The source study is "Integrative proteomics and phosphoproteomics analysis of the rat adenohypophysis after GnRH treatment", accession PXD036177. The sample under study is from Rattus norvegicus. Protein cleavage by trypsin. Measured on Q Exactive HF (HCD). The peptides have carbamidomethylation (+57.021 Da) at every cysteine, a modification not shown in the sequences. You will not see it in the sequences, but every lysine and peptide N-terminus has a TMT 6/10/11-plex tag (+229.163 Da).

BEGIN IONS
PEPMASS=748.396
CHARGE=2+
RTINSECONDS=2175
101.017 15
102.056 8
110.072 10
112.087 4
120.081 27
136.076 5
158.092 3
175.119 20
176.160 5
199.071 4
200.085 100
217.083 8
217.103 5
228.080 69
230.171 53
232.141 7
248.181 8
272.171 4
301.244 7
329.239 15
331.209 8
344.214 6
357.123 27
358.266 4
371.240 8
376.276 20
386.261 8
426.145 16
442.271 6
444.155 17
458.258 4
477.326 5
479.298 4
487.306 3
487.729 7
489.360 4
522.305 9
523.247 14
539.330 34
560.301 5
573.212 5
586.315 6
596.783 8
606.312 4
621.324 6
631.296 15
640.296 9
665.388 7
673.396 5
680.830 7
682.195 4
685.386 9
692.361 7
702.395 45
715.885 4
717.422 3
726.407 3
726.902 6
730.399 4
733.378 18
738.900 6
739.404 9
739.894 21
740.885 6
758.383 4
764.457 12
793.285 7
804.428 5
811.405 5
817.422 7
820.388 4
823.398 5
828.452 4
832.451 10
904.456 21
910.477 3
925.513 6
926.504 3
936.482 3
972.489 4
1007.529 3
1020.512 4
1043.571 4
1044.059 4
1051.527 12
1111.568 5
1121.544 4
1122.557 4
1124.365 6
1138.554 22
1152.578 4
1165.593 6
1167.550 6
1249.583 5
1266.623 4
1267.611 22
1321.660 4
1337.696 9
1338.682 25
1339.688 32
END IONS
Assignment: NNQVFFGEVGR (90%)
Mods: only the fixed ones | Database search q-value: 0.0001 | Protein's organism: Rattus norvegicus
Annotated peaks: 102.056 imm E, 112.087 imm R-NH3, 120.081 imm F, 158.092 y1-NH3, 175.119 y1, 230.171 tag ion, 232.141 y2, 331.209 y3, 344.214 b1, 458.258 b2, 586.315 b3, 685.386 b4, 811.405 y7, 832.451 b5, 910.477 y8, 1152.578 y10, 1165.593 b8, 1321.660 b10